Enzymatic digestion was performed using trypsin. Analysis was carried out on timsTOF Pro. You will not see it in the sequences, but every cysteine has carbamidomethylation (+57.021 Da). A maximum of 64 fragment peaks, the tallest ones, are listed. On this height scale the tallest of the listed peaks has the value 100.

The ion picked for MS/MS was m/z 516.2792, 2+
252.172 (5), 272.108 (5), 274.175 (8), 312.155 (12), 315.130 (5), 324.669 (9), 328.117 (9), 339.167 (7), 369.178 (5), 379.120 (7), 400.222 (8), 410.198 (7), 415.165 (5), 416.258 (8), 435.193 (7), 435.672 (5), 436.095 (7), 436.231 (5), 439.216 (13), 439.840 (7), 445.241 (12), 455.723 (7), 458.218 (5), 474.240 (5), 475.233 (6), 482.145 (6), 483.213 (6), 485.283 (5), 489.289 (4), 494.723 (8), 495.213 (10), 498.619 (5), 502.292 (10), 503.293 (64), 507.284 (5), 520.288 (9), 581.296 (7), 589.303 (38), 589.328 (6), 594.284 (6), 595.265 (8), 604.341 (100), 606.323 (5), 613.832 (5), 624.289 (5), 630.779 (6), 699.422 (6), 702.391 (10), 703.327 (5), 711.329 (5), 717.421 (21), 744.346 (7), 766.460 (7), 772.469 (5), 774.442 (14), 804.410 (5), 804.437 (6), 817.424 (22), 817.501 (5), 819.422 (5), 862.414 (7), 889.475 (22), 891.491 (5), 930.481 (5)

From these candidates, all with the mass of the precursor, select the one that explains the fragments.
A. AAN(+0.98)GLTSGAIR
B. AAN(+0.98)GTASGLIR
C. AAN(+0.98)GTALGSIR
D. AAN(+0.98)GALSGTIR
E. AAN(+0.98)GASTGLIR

AAN(+0.98)GLTSGAIR, candidate A. Match counts for b and y ions: 9 for A, 6 for B, 6 for C, 6 for D and 6 for E.

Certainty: high, 99%
Fragment assignments:
416.258 y4
503.293 y5
604.341 y6
717.421 y7
774.442 y8
889.475 y9
445.241 y9^2
315.130 b4
744.346 b9
485.283 y5-H2O
699.422 y7-H2O
436.231 y9-H2O^2
410.198 b5-H2O